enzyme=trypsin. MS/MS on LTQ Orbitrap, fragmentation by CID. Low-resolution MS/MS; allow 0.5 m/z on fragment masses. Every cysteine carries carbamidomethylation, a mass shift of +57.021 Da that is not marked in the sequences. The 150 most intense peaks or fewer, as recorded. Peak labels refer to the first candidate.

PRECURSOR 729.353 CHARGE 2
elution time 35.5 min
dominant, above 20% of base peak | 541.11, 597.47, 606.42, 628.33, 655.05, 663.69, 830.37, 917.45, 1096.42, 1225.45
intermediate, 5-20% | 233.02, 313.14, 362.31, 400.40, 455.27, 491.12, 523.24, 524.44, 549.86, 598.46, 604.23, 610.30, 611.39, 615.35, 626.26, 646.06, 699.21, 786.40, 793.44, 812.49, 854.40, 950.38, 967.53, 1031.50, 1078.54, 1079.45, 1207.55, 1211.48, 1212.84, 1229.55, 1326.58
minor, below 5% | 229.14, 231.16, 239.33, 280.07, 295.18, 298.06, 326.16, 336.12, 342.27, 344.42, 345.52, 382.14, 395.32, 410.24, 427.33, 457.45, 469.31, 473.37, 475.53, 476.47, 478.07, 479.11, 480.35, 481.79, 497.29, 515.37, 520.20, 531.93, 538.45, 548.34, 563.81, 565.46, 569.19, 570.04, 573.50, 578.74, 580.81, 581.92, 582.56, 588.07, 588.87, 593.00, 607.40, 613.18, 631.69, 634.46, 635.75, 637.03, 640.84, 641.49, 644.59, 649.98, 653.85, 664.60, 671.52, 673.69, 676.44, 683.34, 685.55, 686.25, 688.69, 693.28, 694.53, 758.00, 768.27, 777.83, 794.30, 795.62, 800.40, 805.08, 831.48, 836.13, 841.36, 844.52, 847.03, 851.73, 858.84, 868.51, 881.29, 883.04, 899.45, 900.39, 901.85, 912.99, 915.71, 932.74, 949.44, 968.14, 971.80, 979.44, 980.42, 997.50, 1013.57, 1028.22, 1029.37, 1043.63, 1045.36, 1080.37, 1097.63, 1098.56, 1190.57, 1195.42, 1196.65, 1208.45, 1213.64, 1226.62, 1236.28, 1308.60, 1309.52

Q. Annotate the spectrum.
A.
830.37,y7
917.45,y8
628.33,b6
1096.42,b10
541.11,b5
1225.45,b11
967.53,b9
1229.55,y11
1079.45,b10-NH3
1211.48,y11-H2O
1031.50,y9
523.24,b5-H2O
1078.54,b10-H2O
610.30,b6-H2O
1326.58,b12
854.40,b8
362.31,y3
1207.55,b11-H2O
812.49,y7-H2O
604.23,y5
524.44,b5-H2O iso1
611.39,b6-H2O iso1
949.44,b9-H2O
899.45,y8-H2O
1080.37,b10-NH3 iso1
1308.60,b12-H2O
1226.62,b11 iso1
427.33,b4
900.39,y8-H2O iso1
831.48,y7 iso1

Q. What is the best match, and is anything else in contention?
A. DIPTNSPELEETL
Confidence in the match: near certain, 99%
Close rivals: none

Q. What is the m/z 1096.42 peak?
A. The identity of the m/z 1096.42 peak is b10: the first 10 residues (DIPTNSPELE), charge 1+.

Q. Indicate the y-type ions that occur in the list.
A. y3, y5, y7, y8, y9 and y11.

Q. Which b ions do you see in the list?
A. b4, b5, b6, b8, b9, b10, b11 and b12.